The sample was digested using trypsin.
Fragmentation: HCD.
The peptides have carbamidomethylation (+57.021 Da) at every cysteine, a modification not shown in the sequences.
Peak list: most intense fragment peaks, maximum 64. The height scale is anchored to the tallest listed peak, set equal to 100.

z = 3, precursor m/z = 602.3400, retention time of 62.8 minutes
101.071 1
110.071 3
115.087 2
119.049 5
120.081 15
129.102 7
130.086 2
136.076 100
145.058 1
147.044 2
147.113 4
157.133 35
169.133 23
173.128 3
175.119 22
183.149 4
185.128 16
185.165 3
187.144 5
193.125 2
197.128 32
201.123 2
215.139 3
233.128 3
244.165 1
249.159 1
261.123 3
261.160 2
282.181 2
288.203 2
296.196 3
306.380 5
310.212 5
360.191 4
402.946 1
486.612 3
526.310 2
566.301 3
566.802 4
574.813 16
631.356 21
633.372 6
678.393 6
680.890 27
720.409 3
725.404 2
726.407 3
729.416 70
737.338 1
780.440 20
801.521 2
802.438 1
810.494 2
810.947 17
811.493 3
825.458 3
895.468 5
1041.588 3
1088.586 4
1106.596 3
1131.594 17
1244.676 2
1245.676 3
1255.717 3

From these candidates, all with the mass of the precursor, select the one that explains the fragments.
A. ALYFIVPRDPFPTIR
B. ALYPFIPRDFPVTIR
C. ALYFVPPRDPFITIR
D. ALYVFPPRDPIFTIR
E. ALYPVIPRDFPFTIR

Answer: E
Counting the matched b and y ions gives 6 for A, 7 for B, 5 for C, 5 for D and 11 for E.

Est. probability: 99%
Peak identities: 120.081: F immonium; 136.076: Y immonium; 157.133: a2; 169.133: int PV-CO; 175.119: y1; 185.128: b2; 187.144: int TI-CO; 197.128: int PV; 215.139: int TI; 233.128: int YP-CO; 261.123: int YP; 288.203: y2; 310.212: int PVI; 360.191: int YPV; 486.612: y12 3+; 566.301: y9-NH3 2+; 566.802: y9-NH3 2+ isotope; 574.813: y9 2+; 631.356: y10 2+; 633.372: y5; 678.393: int PVIPRD; 680.890: y11 2+; 720.409: y12-H2O 2+; 729.416: y12 2+; 780.440: y6; 802.438: y13-NH3 2+; 810.947: y13 2+; 895.468: y7; 1131.594: y9-NH3; 1244.676: y10-NH3